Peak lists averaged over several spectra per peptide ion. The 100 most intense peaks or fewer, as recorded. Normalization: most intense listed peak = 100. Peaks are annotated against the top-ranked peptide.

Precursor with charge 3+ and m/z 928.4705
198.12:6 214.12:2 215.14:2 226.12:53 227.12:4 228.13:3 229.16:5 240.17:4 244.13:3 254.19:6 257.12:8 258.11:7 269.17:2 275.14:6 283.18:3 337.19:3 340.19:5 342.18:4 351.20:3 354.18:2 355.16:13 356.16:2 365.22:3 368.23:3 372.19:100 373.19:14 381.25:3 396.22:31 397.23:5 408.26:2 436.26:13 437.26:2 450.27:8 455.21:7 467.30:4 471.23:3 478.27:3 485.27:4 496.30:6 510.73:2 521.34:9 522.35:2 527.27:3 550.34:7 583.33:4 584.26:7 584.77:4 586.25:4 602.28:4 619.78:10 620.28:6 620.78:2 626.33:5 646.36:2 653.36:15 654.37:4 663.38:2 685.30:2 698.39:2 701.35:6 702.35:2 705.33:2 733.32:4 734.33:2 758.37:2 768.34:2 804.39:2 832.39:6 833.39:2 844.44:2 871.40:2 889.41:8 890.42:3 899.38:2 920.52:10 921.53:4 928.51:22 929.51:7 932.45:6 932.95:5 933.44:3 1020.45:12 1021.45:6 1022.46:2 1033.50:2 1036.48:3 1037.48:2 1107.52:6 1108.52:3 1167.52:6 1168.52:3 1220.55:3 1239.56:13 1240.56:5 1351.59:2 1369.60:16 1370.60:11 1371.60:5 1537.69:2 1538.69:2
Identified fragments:
275.14	y2 +QQ
372.19	y3 +P
485.27	y4 +I
653.36	y6 +PA
920.52	y9 +PAV
342.18	b3 +MPL
471.23	b4 +E
586.25	b5 +D
733.32	b6 +F
832.39	b7 +V
889.41	b8 +G
1020.45	b9 +M
1167.52	b10 +F
1369.60	b12 +AM
1537.69	b14 +PA
257.12	y2-H2O
258.11	y2-NH3
354.18	y3-H2O
355.16	y3-NH3
871.40	b8-H2O
1220.55	b11-H2O
1351.59	b12-H2O
705.33	a6
804.39	a7
198.12	internal PQ-CO
214.12	internal NV
226.12	internal PQ
228.13	internal LN
340.19	internal PLE
365.22	internal PAVP
381.25	internal VPAI
396.22	internal PALN
436.26	internal PAVPA
455.21	internal PLED
602.28	internal PLEDF
701.35	internal PLEDFV
227.12	internal PQ isotope
356.16	y3-NH3 isotope
373.19	y3 isotope
397.23	internal PALN isotope
437.26	internal PAVPA isotope
654.37	y6 isotope
702.35	internal PLEDFV isotope
734.33	b6 isotope
833.39	b7 isotope
890.42	b8 isotope
921.53	y9 isotope
1021.45	b9 isotope
1022.46	b9 2nd isotope
1168.52	b10 isotope
1370.60	b12 isotope
1371.60	b12 2nd isotope
1538.69	b14 isotope
Putative peptide: MPLEDFVGMFAMPALNVPAVPAIPQQ (high)
Modifications: none | Monoisotopic mass: 2782.3896 Da | Stretches of unproven order: M1-L3, A11-M12, P13-A14, L15-V17, P18-V20, P21-A22

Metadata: The sample is from Escherichia coli. Which fragmentation method? HCD.